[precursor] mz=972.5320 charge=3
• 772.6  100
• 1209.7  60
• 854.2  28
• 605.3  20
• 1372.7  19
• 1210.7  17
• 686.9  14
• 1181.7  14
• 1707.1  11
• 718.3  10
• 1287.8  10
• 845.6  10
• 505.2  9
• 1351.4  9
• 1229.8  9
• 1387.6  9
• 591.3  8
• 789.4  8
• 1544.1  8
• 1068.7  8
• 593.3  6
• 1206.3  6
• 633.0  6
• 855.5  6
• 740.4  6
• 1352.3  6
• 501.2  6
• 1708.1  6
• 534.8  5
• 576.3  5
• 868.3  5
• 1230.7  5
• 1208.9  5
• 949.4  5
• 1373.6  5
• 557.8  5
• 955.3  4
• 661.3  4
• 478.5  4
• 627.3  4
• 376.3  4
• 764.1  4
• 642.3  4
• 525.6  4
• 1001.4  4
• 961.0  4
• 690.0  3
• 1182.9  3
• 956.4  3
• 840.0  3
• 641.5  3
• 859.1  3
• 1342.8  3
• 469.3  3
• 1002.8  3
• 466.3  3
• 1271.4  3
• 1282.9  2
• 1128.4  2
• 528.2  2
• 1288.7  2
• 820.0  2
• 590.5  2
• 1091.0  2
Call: [+229.1629]-ANIVLNTLITNFYPYC[+57.0215]AGGVEK[+229.1629] (confidence 0.99)
Modified residues: a TMT 6/10/11-plex tag on the N-terminus, carbamidomethylation on C16 and a TMT 6/10/11-plex tag on K22 | Formula: C128[13C]8H213N29[15N]2O37S | Explained intensity: 69% | Backbone bonds with an ion: 14 of 21 | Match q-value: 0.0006 | Protein's organism: Paratrimastix pyriformis | Neutral mass: 2914.574 Da | Order not fixed by the main ion series: A1-I3, N6-L8, N11-F12, P14-Y15, G19-V20
Fragment ions:
m/z 376.3: y1
m/z 505.2: y2
m/z 528.2: b3
m/z 591.3: b9^2
m/z 605.3: y9^2
m/z 627.3: b4
m/z 661.3: y4
m/z 686.9: y10^2
m/z 690.0: b11-H2O^2
m/z 718.3: y5
m/z 740.4: b5
m/z 772.6: b12^2
m/z 789.4: y6
m/z 854.2: b13^2
m/z 949.4: y7
m/z 1068.7: b8
m/z 1181.7: b9
m/z 1182.9: b9 13C
m/z 1206.3: b20^2
m/z 1209.7: y9
m/z 1210.7: y9 13C
m/z 1282.9: b10
m/z 1372.7: y10
m/z 1373.6: y10 13C
m/z 1544.1: b12
m/z 1707.1: b13
m/z 1708.1: b13 13C

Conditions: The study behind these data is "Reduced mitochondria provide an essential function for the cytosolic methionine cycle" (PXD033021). Sample: Paratrimastix pyriformis. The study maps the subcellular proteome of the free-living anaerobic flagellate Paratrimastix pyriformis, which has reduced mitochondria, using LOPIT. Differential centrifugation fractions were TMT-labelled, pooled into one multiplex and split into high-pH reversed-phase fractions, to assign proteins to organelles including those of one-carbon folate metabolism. The sample was digested using trypsin. Spectra were recorded on Orbitrap Fusion using CID fragmentation. MS2 resolution: low (0.5 m/z tolerance).